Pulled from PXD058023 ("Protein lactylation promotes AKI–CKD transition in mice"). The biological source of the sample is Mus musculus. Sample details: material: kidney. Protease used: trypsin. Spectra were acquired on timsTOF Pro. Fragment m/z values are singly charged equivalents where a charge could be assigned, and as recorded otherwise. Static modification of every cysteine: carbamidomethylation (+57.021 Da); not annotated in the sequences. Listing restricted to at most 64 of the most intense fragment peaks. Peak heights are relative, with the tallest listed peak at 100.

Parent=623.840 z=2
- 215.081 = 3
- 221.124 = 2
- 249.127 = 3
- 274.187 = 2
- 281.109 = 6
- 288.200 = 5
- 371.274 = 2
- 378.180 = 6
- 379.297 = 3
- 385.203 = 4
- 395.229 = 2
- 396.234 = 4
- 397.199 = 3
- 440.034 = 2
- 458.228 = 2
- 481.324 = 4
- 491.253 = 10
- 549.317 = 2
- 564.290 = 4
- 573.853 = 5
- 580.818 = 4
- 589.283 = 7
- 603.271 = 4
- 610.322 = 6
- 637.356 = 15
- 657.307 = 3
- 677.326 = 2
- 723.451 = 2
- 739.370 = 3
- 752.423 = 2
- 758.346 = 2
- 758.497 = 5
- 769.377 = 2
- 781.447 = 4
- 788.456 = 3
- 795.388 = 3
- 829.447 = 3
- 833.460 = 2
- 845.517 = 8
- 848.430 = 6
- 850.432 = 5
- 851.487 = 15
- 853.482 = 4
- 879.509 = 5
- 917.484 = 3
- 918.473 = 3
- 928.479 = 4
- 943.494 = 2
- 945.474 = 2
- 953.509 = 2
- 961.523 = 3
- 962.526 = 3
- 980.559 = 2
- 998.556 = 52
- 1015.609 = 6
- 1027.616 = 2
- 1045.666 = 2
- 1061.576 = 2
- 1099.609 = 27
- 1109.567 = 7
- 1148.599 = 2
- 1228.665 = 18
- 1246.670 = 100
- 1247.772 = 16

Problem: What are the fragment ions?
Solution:
395.229	y3
637.356	y5
851.487	y6
998.556	y7
1099.609	y8
249.127	b2
610.322	b4
739.370	b5
953.509	b7
980.559	y7-18
378.180	b3-18
221.124	a2
1246.670	prec
491.253	internal FK[hydroxyisobutyryl]E

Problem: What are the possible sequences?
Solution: FTFK[hydroxyisobutyryl]ELTFK
Estimated confidence: good